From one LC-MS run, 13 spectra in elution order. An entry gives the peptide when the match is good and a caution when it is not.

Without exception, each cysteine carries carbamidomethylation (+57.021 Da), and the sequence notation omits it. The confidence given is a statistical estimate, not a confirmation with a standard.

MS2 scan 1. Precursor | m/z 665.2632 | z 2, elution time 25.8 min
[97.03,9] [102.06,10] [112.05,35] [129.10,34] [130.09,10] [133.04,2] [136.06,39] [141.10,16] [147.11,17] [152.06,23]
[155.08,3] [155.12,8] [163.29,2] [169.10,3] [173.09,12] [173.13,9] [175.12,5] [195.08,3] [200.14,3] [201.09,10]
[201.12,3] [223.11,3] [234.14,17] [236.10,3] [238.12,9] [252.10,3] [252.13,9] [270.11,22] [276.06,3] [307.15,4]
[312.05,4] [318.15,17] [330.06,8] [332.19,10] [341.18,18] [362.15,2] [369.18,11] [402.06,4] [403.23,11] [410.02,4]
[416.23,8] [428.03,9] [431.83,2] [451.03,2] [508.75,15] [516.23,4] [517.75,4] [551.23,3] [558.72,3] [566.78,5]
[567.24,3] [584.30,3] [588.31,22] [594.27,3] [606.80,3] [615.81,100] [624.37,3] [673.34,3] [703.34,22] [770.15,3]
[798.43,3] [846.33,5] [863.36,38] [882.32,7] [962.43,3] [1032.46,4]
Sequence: AES(+79.97)VCDGQAGQK
Probability correct: 99%
Calculated mass: 1328.5068 Da | Mass error: +3.8 ppm | Cleavages seen: 8 of 11
Identified fragments: 147.11 -> y1; 332.19 -> y3; 403.23 -> y4; 588.31 -> y6; 703.34 -> y7; 863.36 -> y8; 962.43 -> y9; 201.09 -> b2; 129.10 -> y1-H2O; 130.09 -> y1-NH3; 846.33 -> y8-NH3; 516.23 -> y10-H3PO4²⁺; 270.11 -> b3-H3PO4; 369.18 -> b4-H3PO4; 173.09 -> a2; 102.06 -> imm. E; 133.04 -> imm. C(cam)

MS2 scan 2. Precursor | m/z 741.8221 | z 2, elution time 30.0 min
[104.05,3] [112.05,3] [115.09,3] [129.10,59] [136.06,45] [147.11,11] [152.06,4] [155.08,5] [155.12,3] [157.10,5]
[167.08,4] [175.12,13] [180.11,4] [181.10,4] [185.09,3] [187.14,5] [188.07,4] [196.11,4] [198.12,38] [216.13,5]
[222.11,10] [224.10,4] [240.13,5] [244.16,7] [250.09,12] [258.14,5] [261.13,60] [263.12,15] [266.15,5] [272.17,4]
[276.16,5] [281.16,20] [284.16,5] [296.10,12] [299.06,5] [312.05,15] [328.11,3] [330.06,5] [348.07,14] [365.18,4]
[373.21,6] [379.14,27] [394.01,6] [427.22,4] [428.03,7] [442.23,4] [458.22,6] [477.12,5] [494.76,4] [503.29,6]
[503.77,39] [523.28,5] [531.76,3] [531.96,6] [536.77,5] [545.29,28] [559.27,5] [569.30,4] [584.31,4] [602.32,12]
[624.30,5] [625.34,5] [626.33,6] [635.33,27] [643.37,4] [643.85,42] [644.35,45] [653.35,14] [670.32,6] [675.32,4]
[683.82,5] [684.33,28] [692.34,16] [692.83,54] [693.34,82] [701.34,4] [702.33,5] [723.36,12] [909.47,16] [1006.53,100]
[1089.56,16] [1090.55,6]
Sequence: S(+79.97)KT(+79.97)PPKSYSTAR
Probability correct: 90%
Calculated mass: 1481.6317 Da | Mass error: -1.4 ppm | Cleavages seen: 5 of 11
Identified fragments: 175.12 -> y1; 684.33 -> y6; 909.47 -> y8; 1006.53 -> y9; 503.77 -> y9²⁺; 296.10 -> b2; 477.12 -> b3; 494.76 -> y9-H2O²⁺; 1089.56 -> y10-H3PO4; 545.29 -> y10-H3PO4²⁺; 198.12 -> b2-H3PO4; 379.14 -> b3-H3PO4; 701.34 -> b6-H3PO4; 692.83 -> precursor-H3PO4²⁺; 693.34 -> precursor-H3PO4²⁺ 13C

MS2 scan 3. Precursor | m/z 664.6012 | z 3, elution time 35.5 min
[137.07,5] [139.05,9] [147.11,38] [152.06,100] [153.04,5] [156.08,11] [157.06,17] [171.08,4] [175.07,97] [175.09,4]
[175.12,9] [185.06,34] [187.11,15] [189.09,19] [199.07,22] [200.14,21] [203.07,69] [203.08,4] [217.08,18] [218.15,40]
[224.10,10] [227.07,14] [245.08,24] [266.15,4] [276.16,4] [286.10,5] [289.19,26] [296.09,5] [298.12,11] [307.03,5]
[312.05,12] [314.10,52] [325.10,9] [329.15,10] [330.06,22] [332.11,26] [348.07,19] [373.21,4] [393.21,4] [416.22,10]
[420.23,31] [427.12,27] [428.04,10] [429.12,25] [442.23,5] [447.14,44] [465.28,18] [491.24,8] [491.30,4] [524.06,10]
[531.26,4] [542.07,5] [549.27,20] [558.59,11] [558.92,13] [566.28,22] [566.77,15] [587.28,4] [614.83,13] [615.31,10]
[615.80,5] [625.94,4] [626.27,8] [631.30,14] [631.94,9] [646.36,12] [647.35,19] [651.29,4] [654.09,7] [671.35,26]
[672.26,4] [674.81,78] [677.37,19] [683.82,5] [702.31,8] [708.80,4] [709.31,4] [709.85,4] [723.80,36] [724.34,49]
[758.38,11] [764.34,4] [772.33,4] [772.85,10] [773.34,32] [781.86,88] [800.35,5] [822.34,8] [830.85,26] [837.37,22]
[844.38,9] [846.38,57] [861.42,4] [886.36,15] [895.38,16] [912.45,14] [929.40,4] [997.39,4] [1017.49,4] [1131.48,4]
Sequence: DSEDVSERDS(+79.97)DKEMAAK
Probability correct: 98%
Calculated mass: 1990.7827 Da | Mass error: -0.5 ppm | Cleavages seen: 10 of 16
Identified fragments: 147.11 -> y1; 218.15 -> y2; 289.19 -> y3; 420.23 -> y4; 549.27 -> y5; 677.37 -> y6; 723.80 -> y12²⁺; 773.34 -> y13²⁺; 830.85 -> y14²⁺; 203.07 -> b2; 332.11 -> b3; 447.14 -> b4; 200.14 -> y2-H2O; 531.26 -> y5-H2O; 861.42 -> y8-H3PO4; 566.77 -> y10-H3PO4²⁺; 631.30 -> y11-H3PO4²⁺; 674.81 -> y12-H3PO4²⁺; 724.34 -> y13-H3PO4²⁺; 781.86 -> y14-H3PO4²⁺; 846.38 -> y15-H3PO4²⁺; 886.36 -> y15-H2O²⁺; 185.06 -> b2-H2O; 314.10 -> b3-H2O; 429.12 -> b4-H2O; 175.07 -> a2; 631.94 -> precursor-H3PO4³⁺; 187.11 -> internal-VS; 189.09 -> internal-SE-CO; 199.07 -> internal-SE-H2O; 203.08 -> internal-MA; 217.08 -> internal-SE; 227.07 -> internal-ED-H2O; 245.08 -> internal-ED

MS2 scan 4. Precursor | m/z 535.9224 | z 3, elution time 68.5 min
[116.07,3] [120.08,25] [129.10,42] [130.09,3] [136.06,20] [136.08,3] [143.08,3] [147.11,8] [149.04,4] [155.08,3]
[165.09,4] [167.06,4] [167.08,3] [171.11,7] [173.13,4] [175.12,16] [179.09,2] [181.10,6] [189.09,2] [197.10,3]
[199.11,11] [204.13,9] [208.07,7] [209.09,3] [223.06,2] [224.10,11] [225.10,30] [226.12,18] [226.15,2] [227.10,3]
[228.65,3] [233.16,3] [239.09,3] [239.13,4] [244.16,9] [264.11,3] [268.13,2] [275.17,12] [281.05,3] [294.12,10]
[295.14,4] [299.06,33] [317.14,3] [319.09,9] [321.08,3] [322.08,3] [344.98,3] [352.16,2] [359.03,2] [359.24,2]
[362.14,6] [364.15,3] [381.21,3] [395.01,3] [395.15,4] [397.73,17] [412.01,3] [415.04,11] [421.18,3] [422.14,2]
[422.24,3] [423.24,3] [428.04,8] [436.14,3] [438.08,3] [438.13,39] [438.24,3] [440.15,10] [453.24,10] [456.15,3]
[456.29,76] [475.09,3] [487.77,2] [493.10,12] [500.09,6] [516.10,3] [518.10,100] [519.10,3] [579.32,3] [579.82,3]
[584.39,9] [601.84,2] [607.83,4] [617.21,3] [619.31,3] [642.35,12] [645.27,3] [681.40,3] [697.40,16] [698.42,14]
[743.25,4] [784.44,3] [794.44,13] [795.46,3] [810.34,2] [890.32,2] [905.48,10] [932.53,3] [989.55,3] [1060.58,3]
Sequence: SHS(+79.97)GPAGSFNKPAIR
Probability correct: 99%
Calculated mass: 1604.7461 Da | Mass error: -0.4 ppm | Cleavages seen: 11 of 14
Identified fragments: 175.12 -> y1; 359.24 -> y3; 456.29 -> y4; 228.65 -> y4²⁺; 584.39 -> y5; 698.42 -> y6; 932.53 -> y8; 989.55 -> y9; 1060.58 -> y10; 579.32 -> y11²⁺; 607.83 -> y12²⁺; 225.10 -> b2; 617.21 -> b6; 681.40 -> y6-NH3; 642.35 -> y13-H3PO4²⁺; 294.12 -> b3-H3PO4; 743.25 -> b8-H2O; 810.34 -> b9-H3PO4; 890.32 -> b9-H2O; 197.10 -> a2; 226.12 -> internal-GPA; 120.08 -> imm. F

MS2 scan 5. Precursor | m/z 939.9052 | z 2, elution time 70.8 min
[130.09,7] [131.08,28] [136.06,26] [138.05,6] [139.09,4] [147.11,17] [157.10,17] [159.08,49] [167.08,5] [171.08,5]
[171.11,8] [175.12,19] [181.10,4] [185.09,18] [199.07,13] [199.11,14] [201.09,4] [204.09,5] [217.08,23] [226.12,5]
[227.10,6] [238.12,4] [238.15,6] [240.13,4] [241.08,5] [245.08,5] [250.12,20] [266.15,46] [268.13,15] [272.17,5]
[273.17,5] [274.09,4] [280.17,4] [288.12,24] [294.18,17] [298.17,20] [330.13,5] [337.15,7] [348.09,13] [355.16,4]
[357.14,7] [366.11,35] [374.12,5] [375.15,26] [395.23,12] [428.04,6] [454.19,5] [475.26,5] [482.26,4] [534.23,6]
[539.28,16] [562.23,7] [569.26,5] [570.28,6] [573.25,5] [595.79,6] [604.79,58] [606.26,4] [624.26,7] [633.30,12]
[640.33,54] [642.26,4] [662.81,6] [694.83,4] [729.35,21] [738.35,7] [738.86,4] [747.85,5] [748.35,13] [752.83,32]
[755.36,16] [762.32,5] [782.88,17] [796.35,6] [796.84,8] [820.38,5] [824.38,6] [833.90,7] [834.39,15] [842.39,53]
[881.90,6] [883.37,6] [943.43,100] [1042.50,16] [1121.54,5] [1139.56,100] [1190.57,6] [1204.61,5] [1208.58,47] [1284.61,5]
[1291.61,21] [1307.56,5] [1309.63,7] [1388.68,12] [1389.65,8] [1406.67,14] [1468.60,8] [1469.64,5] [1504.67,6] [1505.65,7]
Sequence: SAESPTS(+79.97)PVTSDTGSTFK
Probability correct: 99%
Calculated mass: 1877.7932 Da | Mass error: +1.4 ppm | Cleavages seen: 15 of 17
Identified fragments: 147.11 -> y1; 294.18 -> y2; 395.23 -> y3; 482.26 -> y4; 539.28 -> y5; 640.33 -> y6; 755.36 -> y7; 842.39 -> y8; 943.43 -> y9; 1042.50 -> y10; 1139.56 -> y11; 570.28 -> y11²⁺; 1504.67 -> y14; 752.83 -> y14²⁺; 796.35 -> y15²⁺; 159.08 -> b2; 288.12 -> b3; 375.15 -> b4; 573.25 -> b6; 130.09 -> y1-NH3; 824.38 -> y8-H2O; 1121.54 -> y11-H2O; 1208.58 -> y12-H3PO4; 604.79 -> y12-H3PO4²⁺; 1309.63 -> y13-H3PO4; 1406.67 -> y14-H3PO4; 357.14 -> b4-H2O; 454.19 -> b5-H2O; 131.08 -> a2; 157.10 -> internal-SP-CO; 167.08 -> internal-SP-H2O; 171.11 -> internal-PT-CO; 181.10 -> internal-PT-H2O; 185.09 -> internal-SP; 199.07 -> internal-ES-H2O; 199.11 -> internal-PT; 201.09 -> internal-AE; 217.08 -> internal-ES; 280.17 -> internal-PVT-H2O; 298.17 -> internal-PVT; 348.09 -> internal-PTS(+79.97)-H2O; 366.11 -> internal-PTS(+79.97); 562.23 -> internal-PTS(+79.97)PV

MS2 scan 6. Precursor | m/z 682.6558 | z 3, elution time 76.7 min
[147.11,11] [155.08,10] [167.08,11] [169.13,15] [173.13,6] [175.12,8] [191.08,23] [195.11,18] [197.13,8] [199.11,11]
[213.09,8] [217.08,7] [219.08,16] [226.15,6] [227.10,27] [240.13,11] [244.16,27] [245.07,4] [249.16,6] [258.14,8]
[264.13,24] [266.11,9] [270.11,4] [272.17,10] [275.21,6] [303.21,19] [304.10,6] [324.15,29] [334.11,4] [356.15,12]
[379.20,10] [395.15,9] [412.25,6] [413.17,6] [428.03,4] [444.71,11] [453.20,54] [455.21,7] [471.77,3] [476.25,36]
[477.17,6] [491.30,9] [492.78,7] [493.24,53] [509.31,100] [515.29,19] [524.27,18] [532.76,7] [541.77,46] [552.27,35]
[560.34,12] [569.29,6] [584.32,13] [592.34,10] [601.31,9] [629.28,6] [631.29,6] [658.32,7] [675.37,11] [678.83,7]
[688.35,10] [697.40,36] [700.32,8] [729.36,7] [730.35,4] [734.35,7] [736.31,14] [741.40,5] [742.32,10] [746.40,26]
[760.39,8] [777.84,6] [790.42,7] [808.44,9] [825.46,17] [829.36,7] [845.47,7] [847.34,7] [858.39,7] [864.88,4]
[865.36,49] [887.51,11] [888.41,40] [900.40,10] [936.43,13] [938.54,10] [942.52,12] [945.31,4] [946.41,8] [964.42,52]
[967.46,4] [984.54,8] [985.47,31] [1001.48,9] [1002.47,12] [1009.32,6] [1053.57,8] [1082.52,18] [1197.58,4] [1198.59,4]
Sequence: EGPEPPEEVPPPTT(+79.97)PPAPK
Probability correct: 90%
Next best: EGPEPPEEVPPPT(+79.97)TPPAPK 5%
Calculated mass: 2044.9395 Da | Mass error: +3.0 ppm | Cleavages seen: 10 of 18 | Organism: Macaca mulatta
Identified fragments (best match): 147.11 -> y1; 244.16 -> y2; 412.25 -> y4; 509.31 -> y5; 888.41 -> y8; 444.71 -> y8²⁺; 985.47 -> y9; 493.24 -> y9²⁺; 1082.52 -> y10; 541.77 -> y10²⁺; 413.17 -> b4; 736.31 -> b7; 865.36 -> b8; 964.42 -> b9; 226.15 -> y2-H2O; 592.34 -> y6-H3PO4; 967.46 -> y9-H2O; 984.54 -> y10-H3PO4; 492.78 -> y10-H3PO4²⁺; 532.76 -> y10-H2O²⁺; 266.11 -> b3-H2O; 395.15 -> b4-H2O; 847.34 -> b8-H2O; 946.41 -> b9-H2O; 324.15 -> internal-PEP; 356.15 -> internal-PEE; 453.20 -> internal-EPPE; 455.21 -> internal-PEEV; 477.17 -> internal-PPTT(+79.97); 552.27 -> internal-PPEEV

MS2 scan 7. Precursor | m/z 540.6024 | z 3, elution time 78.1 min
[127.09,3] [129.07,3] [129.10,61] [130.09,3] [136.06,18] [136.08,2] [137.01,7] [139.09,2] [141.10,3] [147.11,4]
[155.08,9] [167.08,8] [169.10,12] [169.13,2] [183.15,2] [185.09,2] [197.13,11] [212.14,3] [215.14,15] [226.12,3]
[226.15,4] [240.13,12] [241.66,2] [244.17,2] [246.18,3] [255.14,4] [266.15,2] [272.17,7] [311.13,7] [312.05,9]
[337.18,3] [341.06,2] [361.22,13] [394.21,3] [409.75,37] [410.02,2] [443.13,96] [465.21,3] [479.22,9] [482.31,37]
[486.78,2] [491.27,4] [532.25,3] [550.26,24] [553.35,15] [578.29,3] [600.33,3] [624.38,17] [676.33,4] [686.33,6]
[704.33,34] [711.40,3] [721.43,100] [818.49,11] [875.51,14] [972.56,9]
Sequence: GSPS(+79.97)PAAPGPPAAPLPR
Probability correct: 65%
Next best: GS(+79.97)PSPAAPGPPAAPLPR 35%
Organism: Macaca mulatta
Identified fragments (best match): 272.17 -> y2; 482.31 -> y4; 241.66 -> y4²⁺; 553.35 -> y5; 624.38 -> y6; 721.43 -> y7; 361.22 -> y7²⁺; 818.49 -> y8; 409.75 -> y8²⁺; 875.51 -> y9; 972.56 -> y10; 486.78 -> y10²⁺; 255.14 -> y2-NH3; 311.13 -> b4-H3PO4; 479.22 -> b6-H3PO4; 550.26 -> b7-H3PO4; 704.33 -> b9-H3PO4; 127.09 -> internal-PG-CO; 141.10 -> internal-PA-CO; 155.08 -> internal-PG; 167.08 -> internal-SP-H2O; 169.10 -> internal-PA; 185.09 -> internal-SP; 226.12 -> internal-APG; 240.13 -> internal-PAA; 266.15 -> internal-PPA; 337.18 -> internal-PAAP; 394.21 -> internal-PAAPG

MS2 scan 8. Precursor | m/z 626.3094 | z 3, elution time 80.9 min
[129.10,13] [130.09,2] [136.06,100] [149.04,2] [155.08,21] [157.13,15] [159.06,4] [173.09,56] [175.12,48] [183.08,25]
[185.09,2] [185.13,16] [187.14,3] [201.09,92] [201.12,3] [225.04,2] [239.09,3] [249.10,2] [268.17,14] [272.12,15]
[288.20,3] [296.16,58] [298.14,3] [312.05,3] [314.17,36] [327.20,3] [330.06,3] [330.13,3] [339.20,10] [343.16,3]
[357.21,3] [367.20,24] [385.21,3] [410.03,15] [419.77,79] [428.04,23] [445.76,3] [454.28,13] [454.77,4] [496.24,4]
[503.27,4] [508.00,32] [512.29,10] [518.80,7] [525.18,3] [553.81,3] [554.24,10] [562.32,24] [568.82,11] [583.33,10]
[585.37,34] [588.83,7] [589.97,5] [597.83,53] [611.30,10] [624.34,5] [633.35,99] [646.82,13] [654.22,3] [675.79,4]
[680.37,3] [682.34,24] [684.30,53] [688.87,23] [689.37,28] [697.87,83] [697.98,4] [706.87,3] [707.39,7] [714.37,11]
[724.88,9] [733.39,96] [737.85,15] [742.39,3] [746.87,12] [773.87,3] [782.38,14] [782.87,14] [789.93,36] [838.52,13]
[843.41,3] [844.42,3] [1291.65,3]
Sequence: EALAEAASES(+79.97)PRPTLVR
Probability correct: 99%
Calculated mass: 1875.9092 Da | Mass error: -1.5 ppm | Cleavages seen: 10 of 16
Identified fragments: 175.12 -> y1; 585.37 -> y5; 838.52 -> y7; 419.77 -> y7²⁺; 503.27 -> y8²⁺; 611.30 -> y10²⁺; 646.82 -> y11²⁺; 682.34 -> y12²⁺; 746.87 -> y13²⁺; 782.38 -> y14²⁺; 201.09 -> b2; 314.17 -> b3; 385.21 -> b4; 454.28 -> y8-H3PO4²⁺; 518.80 -> y9-H3PO4²⁺; 562.32 -> y10-H3PO4²⁺; 597.83 -> y11-H3PO4²⁺; 633.35 -> y12-H3PO4²⁺; 697.87 -> y13-H3PO4²⁺; 737.85 -> y13-H2O²⁺; 733.39 -> y14-H3PO4²⁺; 773.87 -> y14-NH3²⁺; 789.93 -> y15-H3PO4²⁺; 183.08 -> b2-H2O; 296.16 -> b3-H2O; 367.20 -> b4-H2O; 496.24 -> b5-H2O; 173.09 -> a2; 357.21 -> a4; 157.13 -> internal-AL-CO; 185.13 -> internal-AL; 272.12 -> internal-AEA; 343.16 -> internal-AEAA; 782.87 -> y14²⁺ 13C

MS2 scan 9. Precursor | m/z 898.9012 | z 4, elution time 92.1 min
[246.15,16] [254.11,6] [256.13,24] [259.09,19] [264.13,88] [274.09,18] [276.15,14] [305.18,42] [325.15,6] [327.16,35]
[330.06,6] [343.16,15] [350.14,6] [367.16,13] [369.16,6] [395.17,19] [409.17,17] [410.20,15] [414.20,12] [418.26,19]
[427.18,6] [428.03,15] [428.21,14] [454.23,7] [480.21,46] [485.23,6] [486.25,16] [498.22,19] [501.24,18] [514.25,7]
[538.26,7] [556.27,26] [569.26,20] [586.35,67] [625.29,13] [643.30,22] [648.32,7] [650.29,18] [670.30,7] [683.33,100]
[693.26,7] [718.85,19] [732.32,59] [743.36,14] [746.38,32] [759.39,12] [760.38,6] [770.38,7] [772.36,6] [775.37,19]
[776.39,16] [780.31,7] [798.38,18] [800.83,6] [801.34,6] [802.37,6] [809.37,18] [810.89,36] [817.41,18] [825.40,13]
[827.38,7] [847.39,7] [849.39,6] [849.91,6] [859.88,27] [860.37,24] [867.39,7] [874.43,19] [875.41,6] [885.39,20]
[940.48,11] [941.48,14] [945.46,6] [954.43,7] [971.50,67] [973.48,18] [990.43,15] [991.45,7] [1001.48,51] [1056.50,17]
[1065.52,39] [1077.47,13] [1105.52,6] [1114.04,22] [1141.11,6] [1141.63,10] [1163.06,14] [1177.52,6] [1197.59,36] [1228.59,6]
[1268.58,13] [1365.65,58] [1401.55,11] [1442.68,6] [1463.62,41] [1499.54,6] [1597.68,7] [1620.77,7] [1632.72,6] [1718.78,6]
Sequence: (+42.01)-AEPSAATQSPSISSSSSGAEPSAPGGGGS(+79.97)PGACPALGTK
Probability correct: 90%
Calculated mass: 3591.5672 Da | Mass error: +2.4 ppm | Cleavages seen: 14 of 38
Identified fragments: 305.18 -> y3; 418.26 -> y4; 586.35 -> y6; 746.38 -> y7; 817.41 -> y8; 874.43 -> y9; 971.50 -> y10; 486.25 -> y10²⁺; 1463.62 -> y16; 732.32 -> y16²⁺; 1718.78 -> y19; 859.88 -> y19²⁺; 427.18 -> b4; 498.22 -> b5; 569.26 -> b6; 670.30 -> b7; 885.39 -> b9; 1177.52 -> y12-H2O; 1268.58 -> y15-H3PO4; 1365.65 -> y16-H3PO4; 683.33 -> y16-H3PO4²⁺; 718.85 -> y17-H3PO4²⁺; 1620.77 -> y19-H3PO4; 810.89 -> y19-H3PO4²⁺; 875.41 -> y20-H3PO4²⁺; 409.17 -> b4-H2O; 480.21 -> b5-H2O; 867.39 -> b9-H2O; 256.13 -> internal-PSA; 327.16 -> internal-PSAA; 410.20 -> internal-PSAPG; 414.20 -> internal-TQSP; 428.21 -> internal-PSAAT; 556.27 -> internal-PSAATQ

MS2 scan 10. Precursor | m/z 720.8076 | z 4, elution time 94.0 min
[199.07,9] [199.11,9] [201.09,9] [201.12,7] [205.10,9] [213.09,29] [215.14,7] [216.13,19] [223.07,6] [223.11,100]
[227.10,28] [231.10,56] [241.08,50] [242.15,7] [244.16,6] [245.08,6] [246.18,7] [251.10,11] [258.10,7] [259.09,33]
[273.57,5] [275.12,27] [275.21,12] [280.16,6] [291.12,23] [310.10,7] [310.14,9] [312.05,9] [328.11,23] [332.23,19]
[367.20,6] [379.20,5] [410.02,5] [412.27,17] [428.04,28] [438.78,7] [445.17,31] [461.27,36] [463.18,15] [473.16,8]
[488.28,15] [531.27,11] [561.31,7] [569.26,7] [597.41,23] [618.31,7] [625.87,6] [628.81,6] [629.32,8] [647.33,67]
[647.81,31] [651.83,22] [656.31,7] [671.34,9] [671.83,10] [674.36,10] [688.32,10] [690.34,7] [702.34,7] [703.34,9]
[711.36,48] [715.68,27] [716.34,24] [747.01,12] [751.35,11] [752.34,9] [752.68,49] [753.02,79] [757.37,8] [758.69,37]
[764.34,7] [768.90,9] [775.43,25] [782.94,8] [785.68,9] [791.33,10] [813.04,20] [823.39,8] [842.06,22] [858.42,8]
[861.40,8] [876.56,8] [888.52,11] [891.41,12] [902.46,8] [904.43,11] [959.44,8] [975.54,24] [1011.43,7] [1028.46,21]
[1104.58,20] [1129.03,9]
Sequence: EESYES(+79.97)SGEHESLTMESLKADEGKK
Probability correct: 35%
Next best: EES(+79.97)YESSGEHESLTMESLKADEGKK 25%; EESYESS(+79.97)GEHESLTMESLKADEGKK 20%; EESY(+79.97)ESSGEHESLTMESLKADEGKK 5%
Identified fragments (best match): 275.21 -> y2; 332.23 -> y3; 461.27 -> y4; 647.33 -> y6; 775.43 -> y7; 888.52 -> y8; 975.54 -> y9; 488.28 -> y9²⁺; 1104.58 -> y10; 618.31 -> y11²⁺; 768.90 -> y14²⁺; 791.33 -> y21³⁺; 259.09 -> b2; 629.32 -> y6-H2O; 241.08 -> b2-H2O; 328.11 -> b3-H2O; 231.10 -> a2

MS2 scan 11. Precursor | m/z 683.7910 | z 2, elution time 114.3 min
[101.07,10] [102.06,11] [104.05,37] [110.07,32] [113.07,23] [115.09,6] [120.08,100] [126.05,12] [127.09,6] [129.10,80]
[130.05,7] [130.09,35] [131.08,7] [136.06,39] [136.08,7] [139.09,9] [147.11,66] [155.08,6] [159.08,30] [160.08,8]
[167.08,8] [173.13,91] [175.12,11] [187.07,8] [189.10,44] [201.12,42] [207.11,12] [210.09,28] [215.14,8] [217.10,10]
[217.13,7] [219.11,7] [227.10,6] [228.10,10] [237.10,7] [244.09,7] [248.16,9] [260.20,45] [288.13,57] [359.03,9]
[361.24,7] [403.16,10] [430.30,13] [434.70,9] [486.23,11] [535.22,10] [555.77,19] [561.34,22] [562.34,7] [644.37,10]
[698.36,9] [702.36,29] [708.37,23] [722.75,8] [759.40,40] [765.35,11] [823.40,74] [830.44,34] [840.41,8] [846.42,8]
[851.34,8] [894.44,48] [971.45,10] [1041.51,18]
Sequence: ASS(+79.97)FADM(+15.99)MGILK
Probability correct: 95%
Calculated mass: 1365.5710 Da | Mass error: -2.6 ppm | Cleavages seen: 9 of 11
Identified fragments: 147.11 -> y1; 260.20 -> y2; 430.30 -> y4; 561.34 -> y5; 708.37 -> y6; 823.40 -> y7; 894.44 -> y8; 1041.51 -> y9; 159.08 -> b2; 129.10 -> y1-H2O; 130.09 -> y1-NH3; 759.40 -> y7-CH4SO; 830.44 -> y8-CH4SO; 555.77 -> y10-H3PO4²⁺; 228.10 -> b3-H3PO4; 131.08 -> a2; 104.05 -> imm. M; 120.08 -> imm. F

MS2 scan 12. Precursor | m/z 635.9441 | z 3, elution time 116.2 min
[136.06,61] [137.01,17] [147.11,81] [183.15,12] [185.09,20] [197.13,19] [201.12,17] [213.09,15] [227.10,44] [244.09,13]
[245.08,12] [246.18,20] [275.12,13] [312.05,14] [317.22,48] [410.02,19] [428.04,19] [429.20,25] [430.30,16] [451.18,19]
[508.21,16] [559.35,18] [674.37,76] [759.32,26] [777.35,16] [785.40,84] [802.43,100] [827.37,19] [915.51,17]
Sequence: ETS(+79.97)PESS(+79.97)LIQDEIAVK
Probability correct: 30%
Next best: ETS(+79.97)PES(+79.97)SLIQDEIAVK 30%; ET(+79.97)S(+79.97)PESSLIQDEIAVK 15%; ETSPES(+79.97)S(+79.97)LIQDEIAVK 10%
Identified fragments (best match): 147.11 -> y1; 246.18 -> y2; 317.22 -> y3; 430.30 -> y4; 559.35 -> y5; 674.37 -> y6; 802.43 -> y7; 915.51 -> y8; 785.40 -> y7-NH3; 213.09 -> b2-H2O; 227.10 -> internal-PE; 245.08 -> internal-DE; 429.20 -> internal-DEIA

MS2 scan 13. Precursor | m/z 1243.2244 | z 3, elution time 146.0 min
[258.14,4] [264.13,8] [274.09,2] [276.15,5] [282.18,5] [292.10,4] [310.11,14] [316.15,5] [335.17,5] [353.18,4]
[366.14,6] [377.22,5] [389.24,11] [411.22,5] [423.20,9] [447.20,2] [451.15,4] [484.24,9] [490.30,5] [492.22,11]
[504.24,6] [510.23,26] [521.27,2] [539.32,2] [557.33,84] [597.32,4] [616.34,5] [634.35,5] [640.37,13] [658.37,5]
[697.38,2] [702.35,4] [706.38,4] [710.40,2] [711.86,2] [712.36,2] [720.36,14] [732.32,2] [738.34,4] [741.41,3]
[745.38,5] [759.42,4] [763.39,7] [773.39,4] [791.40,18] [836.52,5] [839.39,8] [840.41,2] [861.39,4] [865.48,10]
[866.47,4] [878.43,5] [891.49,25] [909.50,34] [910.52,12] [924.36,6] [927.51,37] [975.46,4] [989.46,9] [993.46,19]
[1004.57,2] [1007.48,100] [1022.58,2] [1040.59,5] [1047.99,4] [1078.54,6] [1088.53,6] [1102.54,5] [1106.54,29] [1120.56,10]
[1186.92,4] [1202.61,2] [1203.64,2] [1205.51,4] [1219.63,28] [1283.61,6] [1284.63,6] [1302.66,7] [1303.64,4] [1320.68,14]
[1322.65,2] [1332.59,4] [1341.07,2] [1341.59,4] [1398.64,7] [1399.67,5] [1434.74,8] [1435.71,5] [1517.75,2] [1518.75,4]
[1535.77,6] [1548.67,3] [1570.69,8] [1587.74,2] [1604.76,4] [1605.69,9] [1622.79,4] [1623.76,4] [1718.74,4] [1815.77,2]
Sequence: GHDLSPLASDILTNTSGSM(+15.99)DEGDDYLPATT(+79.97)PALEK
Probability correct: 95%
Calculated mass: 3726.6496 Da | Mass error: +0.5 ppm | Cleavages seen: 23 of 34
Identified fragments: 276.15 -> y2; 389.24 -> y3; 557.33 -> y5; 738.34 -> y6; 839.39 -> y7; 1007.48 -> y9; 504.24 -> y9²⁺; 1120.56 -> y10; 1283.61 -> y11; 1398.64 -> y12; 1570.69 -> y14; 310.11 -> b3; 423.20 -> b4; 510.23 -> b5; 720.36 -> b7; 791.40 -> b8; 878.43 -> b9; 993.46 -> b10; 1106.54 -> b11; 1219.63 -> b12; 1320.68 -> b13; 1535.77 -> b15; 1622.79 -> b16; 840.41 -> b17²⁺; 258.14 -> y2-H2O; 539.32 -> y5-H2O; 640.37 -> y6-H3PO4; 741.41 -> y7-H3PO4; 447.20 -> y8-NH3²⁺; 909.50 -> y9-H3PO4; 989.46 -> y9-H2O; 1022.58 -> y10-H3PO4; 1102.54 -> y10-H2O; 292.10 -> b3-H2O; 492.22 -> b5-H2O; 702.35 -> b7-H2O; 773.39 -> b8-H2O; 975.46 -> b10-H2O; 1088.53 -> b11-H2O; 1302.66 -> b13-H2O; 1517.75 -> b15-H2O; 1518.75 -> b15-NH3; 1604.76 -> b16-H2O; 1078.54 -> a11; 282.18 -> internal-PLA; 316.15 -> internal-DLS; 411.22 -> internal-PALE; 451.15 -> internal-PATT(+79.97); 484.24 -> internal-PLASD; 597.32 -> internal-PLASDI

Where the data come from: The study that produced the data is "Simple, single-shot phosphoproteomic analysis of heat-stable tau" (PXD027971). Species listed for the study: Macaca mulatta and Rattus norvegicus. Protease: trypsin. These spectra were measured on Q Exactive.